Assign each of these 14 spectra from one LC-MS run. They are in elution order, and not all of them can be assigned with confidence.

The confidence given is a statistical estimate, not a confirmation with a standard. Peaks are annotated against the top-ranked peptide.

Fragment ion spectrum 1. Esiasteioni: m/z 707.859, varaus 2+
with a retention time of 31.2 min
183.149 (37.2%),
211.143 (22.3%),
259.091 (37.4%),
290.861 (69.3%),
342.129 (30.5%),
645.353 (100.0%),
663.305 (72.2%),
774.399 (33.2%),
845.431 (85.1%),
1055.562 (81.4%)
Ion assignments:
183.149	internal PL-CO
211.143	internal PL
259.091	b2
342.129	b3-H2O
645.353	y6
774.399	y7
845.431	y8
1055.562	y10
First choice: EETPLAEPTNVSK 90%
Modifications: none
Chemical formula: C60H99N15O24
Explained intensity: 75%
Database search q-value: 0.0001

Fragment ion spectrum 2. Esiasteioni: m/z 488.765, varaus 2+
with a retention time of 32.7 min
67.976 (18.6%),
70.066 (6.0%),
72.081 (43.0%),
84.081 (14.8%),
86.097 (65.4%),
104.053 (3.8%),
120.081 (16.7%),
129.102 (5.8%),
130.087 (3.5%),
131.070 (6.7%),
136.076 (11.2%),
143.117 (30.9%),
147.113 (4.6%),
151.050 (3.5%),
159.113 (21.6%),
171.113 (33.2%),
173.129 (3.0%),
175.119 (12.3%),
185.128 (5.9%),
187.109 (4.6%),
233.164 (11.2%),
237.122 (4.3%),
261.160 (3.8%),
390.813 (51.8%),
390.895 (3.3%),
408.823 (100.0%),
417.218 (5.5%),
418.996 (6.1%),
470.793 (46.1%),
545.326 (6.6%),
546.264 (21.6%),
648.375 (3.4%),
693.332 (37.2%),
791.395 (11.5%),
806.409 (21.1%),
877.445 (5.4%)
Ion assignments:
72.081	imm. V
86.097	imm. L/I
120.081	imm. F
143.117	a2
171.113	b2
175.119	y1
185.128	internal AL
233.164	internal LF-CO
261.160	internal LF
417.218	y3
546.264	y4
693.332	y5
806.409	y6
877.445	y7
First choice: VALFENQR 99%
Modifications: none
Chemical formula: C43H69N13O13
Explained intensity: 48%
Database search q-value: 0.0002

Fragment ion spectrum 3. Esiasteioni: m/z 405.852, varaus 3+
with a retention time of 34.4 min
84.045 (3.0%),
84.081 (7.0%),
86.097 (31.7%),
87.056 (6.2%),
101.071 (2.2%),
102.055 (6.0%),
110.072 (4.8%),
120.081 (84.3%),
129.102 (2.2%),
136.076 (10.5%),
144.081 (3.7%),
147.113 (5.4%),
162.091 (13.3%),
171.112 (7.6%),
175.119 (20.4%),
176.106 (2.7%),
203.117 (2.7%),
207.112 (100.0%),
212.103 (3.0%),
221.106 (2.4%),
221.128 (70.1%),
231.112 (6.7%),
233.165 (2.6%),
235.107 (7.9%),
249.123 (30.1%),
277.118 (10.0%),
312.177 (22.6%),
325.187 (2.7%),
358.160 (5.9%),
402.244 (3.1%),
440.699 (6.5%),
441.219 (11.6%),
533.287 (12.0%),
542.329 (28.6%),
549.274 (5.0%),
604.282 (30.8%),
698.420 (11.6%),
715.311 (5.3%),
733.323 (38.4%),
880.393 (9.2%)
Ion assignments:
84.045	imm. E-H2O
102.055	imm. E
110.072	imm. H
120.081	imm. F
136.076	imm. Y
175.119	y1
207.112	a2
221.128	internal FT-CO
231.112	internal FT-H2O
235.107	b2
249.123	internal FT
277.118	internal FE
312.177	y2
358.160	y5-H2O++
440.699	y6++
441.219	y3
604.282	y4
715.311	y5-H2O
733.323	y5
880.393	y6
First choice: SFTFEYEHR 99%
Modifications: none
Chemical formula: C56H74N14O17
Explained intensity: 76%
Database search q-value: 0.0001

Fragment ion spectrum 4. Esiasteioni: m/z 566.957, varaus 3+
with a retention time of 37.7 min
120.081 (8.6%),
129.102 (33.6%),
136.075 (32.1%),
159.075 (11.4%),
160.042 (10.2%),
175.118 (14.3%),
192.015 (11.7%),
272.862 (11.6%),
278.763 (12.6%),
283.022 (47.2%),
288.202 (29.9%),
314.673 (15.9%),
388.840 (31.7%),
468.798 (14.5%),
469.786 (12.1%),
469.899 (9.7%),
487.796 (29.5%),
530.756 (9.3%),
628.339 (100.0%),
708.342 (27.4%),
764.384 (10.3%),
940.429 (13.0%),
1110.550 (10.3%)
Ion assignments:
136.075	imm. Y
175.118	y1
288.202	y2
314.673	y5++
628.339	y5
708.342	b7
940.429	b9-H2O
First choice: SHQLGGQYSIPQDLR 90%
Modifications: none
Chemical formula: C73H115N23O24
Explained intensity: 46%
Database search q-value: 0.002

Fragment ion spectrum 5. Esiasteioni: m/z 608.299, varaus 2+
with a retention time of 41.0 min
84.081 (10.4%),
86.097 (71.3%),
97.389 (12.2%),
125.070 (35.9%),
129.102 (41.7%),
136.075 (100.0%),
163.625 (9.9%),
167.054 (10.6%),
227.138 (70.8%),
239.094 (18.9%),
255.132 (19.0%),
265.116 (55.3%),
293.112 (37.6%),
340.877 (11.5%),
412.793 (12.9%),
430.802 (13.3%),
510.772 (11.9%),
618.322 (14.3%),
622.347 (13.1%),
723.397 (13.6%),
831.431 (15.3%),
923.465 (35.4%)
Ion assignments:
84.081	imm. K-NH3
86.097	imm. L/I
129.102	y1-H2O
136.075	imm. Y
265.116	a2
293.112	b2
622.347	y5
723.397	y6
923.465	y8
First choice: YEEATSLFQK 90%
Modifications: none
Chemical formula: C55H82N12O19
Explained intensity: 60%
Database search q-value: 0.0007

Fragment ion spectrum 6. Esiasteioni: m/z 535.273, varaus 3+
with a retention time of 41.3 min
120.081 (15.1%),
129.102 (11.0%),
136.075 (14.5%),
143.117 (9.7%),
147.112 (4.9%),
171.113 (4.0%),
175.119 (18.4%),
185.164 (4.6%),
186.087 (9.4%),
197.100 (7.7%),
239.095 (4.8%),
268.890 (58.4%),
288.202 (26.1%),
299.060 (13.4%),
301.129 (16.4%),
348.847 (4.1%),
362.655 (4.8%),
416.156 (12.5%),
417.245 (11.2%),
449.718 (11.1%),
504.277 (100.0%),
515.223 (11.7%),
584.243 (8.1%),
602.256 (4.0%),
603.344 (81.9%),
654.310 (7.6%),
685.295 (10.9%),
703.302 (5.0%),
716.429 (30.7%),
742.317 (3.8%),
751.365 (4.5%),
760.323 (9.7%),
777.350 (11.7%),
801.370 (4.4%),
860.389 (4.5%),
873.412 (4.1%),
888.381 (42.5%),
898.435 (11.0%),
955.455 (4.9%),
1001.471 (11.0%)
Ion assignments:
136.075	imm. Y
175.119	y1
186.087	internal GQ
288.202	y2
301.129	b2
416.156	b3
417.245	y3
504.277	y4
515.223	b4
584.243	b5-H2O
602.256	b5
603.344	y5
685.295	b6-H2O
703.302	b6
716.429	y6
742.317	b7-H2O
760.323	b7
860.389	a8
888.381	b8
1001.471	b9
First choice: YHDVSTGQLVSELR 99%
Modifications: none
Chemical formula: C69H110N20O24
Explained intensity: 68%
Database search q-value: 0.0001

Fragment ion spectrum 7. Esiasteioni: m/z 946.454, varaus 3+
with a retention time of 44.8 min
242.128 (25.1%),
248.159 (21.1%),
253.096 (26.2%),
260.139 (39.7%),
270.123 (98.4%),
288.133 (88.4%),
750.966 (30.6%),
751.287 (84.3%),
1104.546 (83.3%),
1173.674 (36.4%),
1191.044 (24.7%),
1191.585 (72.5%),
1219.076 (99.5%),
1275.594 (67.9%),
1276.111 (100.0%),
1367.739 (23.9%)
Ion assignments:
248.159	y2
260.139	a2
270.123	b2-H2O
288.133	b2
1104.546	y10
1191.585	y11
1219.076	y23++
1275.594	y24++
First choice: WTIGSDTESSREPSISPNENTTSITK 60%

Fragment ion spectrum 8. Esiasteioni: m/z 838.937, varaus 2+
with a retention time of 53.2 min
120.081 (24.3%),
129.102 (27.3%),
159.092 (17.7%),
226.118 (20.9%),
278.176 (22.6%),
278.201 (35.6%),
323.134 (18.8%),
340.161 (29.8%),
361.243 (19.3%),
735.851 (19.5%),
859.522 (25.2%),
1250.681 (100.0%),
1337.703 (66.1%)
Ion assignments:
129.102	y1-H2O
226.118	internal PQ
323.134	b3-NH3
340.161	b3
361.243	y3
859.522	y8
1250.681	y11
1337.703	y12
First choice: NPQSPMYTQLGVLTK 90%
Modifications: none
Chemical formula: C74H121N19O23S
Explained intensity: 72%
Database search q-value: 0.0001

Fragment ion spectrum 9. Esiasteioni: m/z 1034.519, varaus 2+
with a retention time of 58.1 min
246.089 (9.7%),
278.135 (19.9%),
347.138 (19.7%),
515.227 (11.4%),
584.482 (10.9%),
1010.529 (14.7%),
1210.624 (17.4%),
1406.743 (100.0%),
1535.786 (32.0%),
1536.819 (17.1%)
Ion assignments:
246.089	b2
347.138	b3
515.227	b5-H2O
1210.624	y11
1406.743	y13
1535.786	y14
First choice: MNTSVEPVSLGESNLISYK 90%
Modifications: none
Chemical formula: C89H146N22O32S
Explained intensity: 75%
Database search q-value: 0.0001

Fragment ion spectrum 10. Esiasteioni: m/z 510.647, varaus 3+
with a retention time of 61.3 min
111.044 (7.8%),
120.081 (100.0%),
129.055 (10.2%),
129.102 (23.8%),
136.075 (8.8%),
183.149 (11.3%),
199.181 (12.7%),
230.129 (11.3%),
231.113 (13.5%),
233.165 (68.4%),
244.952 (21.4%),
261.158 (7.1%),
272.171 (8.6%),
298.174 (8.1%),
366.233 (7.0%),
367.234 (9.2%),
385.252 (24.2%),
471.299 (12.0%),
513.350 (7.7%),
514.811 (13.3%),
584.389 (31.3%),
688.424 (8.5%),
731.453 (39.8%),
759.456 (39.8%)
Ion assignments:
120.081	imm. F
233.165	internal FL-CO
261.158	internal FL
298.174	internal LSP
366.233	y6++
385.252	y3
471.299	y8++
513.350	y4
514.811	y9++
584.389	y5
731.453	y6
First choice: QFLLSPIFAKPLR 99%
Modifications: none
Chemical formula: C75H120N18O16
Explained intensity: 63%
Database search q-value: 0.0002

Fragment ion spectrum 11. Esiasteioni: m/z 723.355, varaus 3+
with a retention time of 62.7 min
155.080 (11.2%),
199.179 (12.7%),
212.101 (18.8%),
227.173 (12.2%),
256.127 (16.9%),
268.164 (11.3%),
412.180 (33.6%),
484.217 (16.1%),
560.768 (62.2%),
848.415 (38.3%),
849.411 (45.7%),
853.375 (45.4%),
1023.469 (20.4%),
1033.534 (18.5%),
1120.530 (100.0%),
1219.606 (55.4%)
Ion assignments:
155.080	internal PG
212.101	internal PN
256.127	b3-H2O
268.164	internal PGL
484.217	b5-H2O
560.768	y10++
853.375	y7
1023.469	y9
1120.530	y10
1219.606	y11
First choice: SSVMPNIGYVPGLTNNEYGR 60%

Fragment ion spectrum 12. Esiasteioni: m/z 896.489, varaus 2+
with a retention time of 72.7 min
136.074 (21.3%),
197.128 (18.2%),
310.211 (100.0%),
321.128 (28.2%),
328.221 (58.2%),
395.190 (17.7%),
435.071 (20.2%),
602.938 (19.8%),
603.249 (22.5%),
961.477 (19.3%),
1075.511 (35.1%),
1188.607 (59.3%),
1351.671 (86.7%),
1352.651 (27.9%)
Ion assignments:
136.074	imm. Y
197.128	b2-H2O
310.211	b3-H2O
328.221	b3
961.477	y8
1075.511	y9
1188.607	y10
1351.671	y11
First choice: LTLIYLNDLENETLK 90%
Modifications: none
Chemical formula: C81H134N18O27
Explained intensity: 75%
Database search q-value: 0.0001

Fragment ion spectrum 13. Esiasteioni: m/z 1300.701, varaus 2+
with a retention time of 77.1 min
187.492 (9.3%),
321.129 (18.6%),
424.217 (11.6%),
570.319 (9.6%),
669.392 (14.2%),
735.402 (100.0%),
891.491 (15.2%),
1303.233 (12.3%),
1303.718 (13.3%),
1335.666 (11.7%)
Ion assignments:
424.217	y3
570.319	b6
669.392	b7
735.402	y6
891.491	y8
1335.666	y12
First choice: TGNIALVINQQLTDLDGVPTINYK 90%
Modifications: none
Chemical formula: C115H190N30O38
Explained intensity: 75%
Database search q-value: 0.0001

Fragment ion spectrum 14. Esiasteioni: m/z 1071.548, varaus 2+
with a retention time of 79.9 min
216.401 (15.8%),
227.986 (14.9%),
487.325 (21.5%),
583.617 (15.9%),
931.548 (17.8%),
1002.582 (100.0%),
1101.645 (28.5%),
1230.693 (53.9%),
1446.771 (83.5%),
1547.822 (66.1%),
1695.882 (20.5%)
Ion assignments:
487.325	y4
931.548	y8
1002.582	y9
1101.645	y10
1230.693	y11
1446.771	y13
1547.822	y14
First choice: YGINFTSEEVATETLNLLK 90%
Modifications: none
Chemical formula: C96H152N22O33
Explained intensity: 85%
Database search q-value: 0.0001

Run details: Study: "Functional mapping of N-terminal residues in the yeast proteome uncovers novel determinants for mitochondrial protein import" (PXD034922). The biological source of the sample is Saccharomyces cerevisiae. Conditions of this sample: strain: BY4741; material: cells; genotype: NAT3-protein A tagged; treatment: bait Nat3p (NatB); extract: IgG affinity purification of translating ribosomes (sel-TRAP). Digestion protease: trypsin. Fragmentation by HCD; spectra measured on Q Exactive.